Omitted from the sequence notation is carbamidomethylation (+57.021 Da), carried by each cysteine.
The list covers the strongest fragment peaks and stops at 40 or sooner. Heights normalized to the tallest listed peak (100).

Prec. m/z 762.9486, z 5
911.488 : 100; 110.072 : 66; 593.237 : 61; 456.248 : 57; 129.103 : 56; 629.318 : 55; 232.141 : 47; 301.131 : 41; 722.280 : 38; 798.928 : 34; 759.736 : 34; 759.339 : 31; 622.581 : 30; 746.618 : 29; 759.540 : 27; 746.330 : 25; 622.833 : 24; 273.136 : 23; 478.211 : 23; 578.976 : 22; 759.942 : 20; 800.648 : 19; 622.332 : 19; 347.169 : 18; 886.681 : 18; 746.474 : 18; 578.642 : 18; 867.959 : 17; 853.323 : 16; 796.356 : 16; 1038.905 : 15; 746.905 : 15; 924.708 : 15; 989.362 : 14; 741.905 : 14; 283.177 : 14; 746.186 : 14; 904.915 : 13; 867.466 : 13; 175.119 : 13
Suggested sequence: HYQDCMEDMDGRAPGGASVHNAMQLKPGKPNGWR, 90%
Formula: C159H244N52O50S4 | Monoisotopic mass: 3809.7032 Da | Precursor error: +0.9 ppm | Share of listed intensity explained: 47% | Bonds covered: 7 of 33 | Taxon: Homo sapiens | Measured neutral mass: 3809.707 Da
Peaks accounted for:
175.119  y1
629.318  y5
911.488  y8
456.248  y8 2+
741.905  y13 2+
798.928  y14 2+
578.642  y15 3+
301.131  b2
273.136  a2
759.540  p-NH3 5+
283.177  internal KPG
110.072  imm H
578.976  y15 3+ 13C
759.736  p-NH3 5+ 13C
759.942  p-NH3 5+ 13C2

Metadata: The sample material stems from Homo sapiens. Protein cleavage by trypsin. Peptides were fragmented with HCD.